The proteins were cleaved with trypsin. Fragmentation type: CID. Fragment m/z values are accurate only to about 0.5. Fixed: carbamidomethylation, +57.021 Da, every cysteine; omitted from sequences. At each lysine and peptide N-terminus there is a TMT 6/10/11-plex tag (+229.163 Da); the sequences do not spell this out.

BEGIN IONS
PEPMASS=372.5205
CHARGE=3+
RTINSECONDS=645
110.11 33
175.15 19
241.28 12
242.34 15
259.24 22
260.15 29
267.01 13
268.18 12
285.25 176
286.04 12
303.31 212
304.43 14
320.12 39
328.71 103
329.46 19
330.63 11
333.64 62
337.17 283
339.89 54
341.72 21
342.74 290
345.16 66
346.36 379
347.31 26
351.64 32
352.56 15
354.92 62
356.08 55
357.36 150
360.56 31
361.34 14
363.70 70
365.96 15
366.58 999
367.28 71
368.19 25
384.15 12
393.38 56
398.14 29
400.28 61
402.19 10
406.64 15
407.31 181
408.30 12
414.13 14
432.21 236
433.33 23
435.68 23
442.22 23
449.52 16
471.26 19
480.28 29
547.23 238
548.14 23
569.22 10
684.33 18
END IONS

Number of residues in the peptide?
The peptide has 8 residues.

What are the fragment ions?
110.11 imm H; 285.25 y5(2+) or y3-H2O; 303.31 y3; 342.74 y6(2+) or b4(2+); 366.58 prec-H2O(3+); 407.31 b5(2+); 432.21 y4 or b2; 435.68 b6(2+); 547.23 b3; 548.14 b3+i

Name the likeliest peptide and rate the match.
* MADHEGAR | 99%

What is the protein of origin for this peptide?
Striatin-3 (Strn3, Q9ERG2), residues 402 to 409.

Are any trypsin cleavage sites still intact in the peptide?
None were missed.

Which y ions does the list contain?
y3.